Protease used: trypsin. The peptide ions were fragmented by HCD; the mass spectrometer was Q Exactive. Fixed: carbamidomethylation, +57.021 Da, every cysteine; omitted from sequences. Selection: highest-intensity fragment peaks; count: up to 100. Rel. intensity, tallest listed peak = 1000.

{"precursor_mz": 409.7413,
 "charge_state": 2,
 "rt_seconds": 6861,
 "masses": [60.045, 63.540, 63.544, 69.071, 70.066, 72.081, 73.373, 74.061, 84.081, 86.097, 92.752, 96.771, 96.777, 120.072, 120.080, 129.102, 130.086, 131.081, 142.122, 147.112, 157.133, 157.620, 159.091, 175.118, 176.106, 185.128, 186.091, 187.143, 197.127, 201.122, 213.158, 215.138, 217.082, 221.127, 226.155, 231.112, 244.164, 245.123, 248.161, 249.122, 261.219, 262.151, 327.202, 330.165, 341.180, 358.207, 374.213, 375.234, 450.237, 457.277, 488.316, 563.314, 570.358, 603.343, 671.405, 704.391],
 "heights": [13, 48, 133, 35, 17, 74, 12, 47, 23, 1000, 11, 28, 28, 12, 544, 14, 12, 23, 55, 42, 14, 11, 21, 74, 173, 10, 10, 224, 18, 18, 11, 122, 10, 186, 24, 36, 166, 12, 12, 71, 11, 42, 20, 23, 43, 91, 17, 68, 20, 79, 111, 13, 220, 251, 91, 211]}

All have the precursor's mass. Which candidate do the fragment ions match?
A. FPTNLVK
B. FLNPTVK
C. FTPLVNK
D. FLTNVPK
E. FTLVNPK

Select E (FTLVNPK). Matches (b and y ions) = 2 for A, 2 for B, 4 for C, 4 for D and 7 for E.

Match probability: 99%
Annotation:
imm P 70.066
imm V 72.081
imm T 74.061
imm K-NH3 84.081
imm L/I 86.097
imm F 120.080
y1-H2O+ 129.102
y1-NH3+ 130.086
y1+ 147.112
internal TL-CO 187.143
internal TL-H2O 197.127
internal LV 213.158
internal TL 215.138
a2+ 221.127
y2-H2O+ 226.155
b2-H2O+ 231.112
y2+ 244.164
b2+ 249.122
y6-H2O++ 327.202
y3-NH3+ 341.180
y3+ 358.207
y4+ 457.277
y5+ 570.358
y6+ 671.405